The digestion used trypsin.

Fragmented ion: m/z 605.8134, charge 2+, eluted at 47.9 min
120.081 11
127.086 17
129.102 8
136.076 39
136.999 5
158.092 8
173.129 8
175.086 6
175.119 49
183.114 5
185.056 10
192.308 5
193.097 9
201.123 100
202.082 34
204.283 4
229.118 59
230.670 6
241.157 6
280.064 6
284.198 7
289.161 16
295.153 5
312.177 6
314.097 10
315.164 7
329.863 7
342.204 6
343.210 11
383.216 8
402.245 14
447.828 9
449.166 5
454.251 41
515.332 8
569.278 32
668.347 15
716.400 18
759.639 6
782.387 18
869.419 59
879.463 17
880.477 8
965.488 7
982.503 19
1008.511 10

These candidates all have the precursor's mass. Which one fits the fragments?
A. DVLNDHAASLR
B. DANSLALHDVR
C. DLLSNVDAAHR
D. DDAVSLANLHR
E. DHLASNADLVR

Candidate C, DLLSNVDAAHR.

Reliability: high, 99%
Identified fragments: 175.119: y1, 312.177: y2, 383.216: y3, 454.251: y4, 569.278: y5, 668.347: y6, 782.387: y7, 869.419: y8, 982.503: y9, 229.118: b2, 342.204: b3, 158.092: y1-NH3, 295.153: y2-NH3, 965.488: y9-NH3, 201.123: a2, 202.082: int(SN), 315.164: int(LSN)